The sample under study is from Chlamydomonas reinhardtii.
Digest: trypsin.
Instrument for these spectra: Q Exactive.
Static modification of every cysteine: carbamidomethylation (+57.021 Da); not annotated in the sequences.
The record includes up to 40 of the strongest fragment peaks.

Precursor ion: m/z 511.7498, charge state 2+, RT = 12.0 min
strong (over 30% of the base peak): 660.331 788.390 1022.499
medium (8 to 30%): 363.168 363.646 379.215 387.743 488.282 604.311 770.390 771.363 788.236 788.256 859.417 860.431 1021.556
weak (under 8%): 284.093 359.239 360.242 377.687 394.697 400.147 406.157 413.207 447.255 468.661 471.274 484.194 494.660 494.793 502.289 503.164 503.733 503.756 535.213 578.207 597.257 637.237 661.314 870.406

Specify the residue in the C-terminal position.
Arginine, R.

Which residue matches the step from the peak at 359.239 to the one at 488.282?
A residue mass of 129.043, that of glutamate (E), matches the observed gap of 129.043.

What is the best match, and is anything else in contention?
1) YAQGDEALR, 0.99

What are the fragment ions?
ion	m/z
y7	788.390
y6	660.331
y7-NH3	771.363
y4	488.282
y8	859.417
b3	363.168
y7 2+	394.697
b5	535.213
y3	359.239

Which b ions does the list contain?
b3 and b5.

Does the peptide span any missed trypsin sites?
It has none.

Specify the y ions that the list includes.
y3, y4, y6, y7 and y8.

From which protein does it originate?
Malic enzyme (CHLRE_06g268750v5, A0A2K3DN65), residues 605 to 613.